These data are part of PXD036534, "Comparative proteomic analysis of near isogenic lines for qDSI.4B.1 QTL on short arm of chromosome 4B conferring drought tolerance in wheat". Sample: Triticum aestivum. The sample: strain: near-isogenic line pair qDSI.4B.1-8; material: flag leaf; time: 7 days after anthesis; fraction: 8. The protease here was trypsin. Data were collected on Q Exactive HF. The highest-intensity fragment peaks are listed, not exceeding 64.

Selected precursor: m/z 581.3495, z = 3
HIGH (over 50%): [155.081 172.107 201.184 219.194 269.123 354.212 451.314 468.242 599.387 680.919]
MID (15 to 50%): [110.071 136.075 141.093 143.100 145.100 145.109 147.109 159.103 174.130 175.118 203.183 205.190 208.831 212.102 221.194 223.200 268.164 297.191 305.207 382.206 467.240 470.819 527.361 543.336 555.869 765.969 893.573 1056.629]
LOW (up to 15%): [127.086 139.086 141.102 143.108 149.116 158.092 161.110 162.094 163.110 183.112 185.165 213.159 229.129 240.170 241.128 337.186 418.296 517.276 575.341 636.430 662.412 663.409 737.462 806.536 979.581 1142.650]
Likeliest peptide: GGPGLYSGIGK[+304.2054]K[+304.2054] 0.99
PTMs: an iTRAQ 8-plex tag on K11 and an iTRAQ 8-plex tag on K12
Chemical formula: C65[13C]14H132N20[15N]2O21
Calculated monoisotopic mass: 1741.0348 Da
Error: -4.6 ppm
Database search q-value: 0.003
Precursor neutral mass: 1741.027 Da
Order taken from the database: G10-K11
Labelled peaks: 136.08 is Imm-Y, 212.10 is b3, 241.13 is a4, 268.16 is internal-PGL, 269.12 is b4, 354.21 is a5, 382.21 is b5, 451.31 is y1, 470.82 is y3^2, 527.36 is y4^2, 543.34 is y10^3, 555.87 is y5^2, 575.34 is precursor-H2O^3, 599.39 is y6^2, 680.92 is y7^2, 737.46 is y8^2, 765.97 is y9^2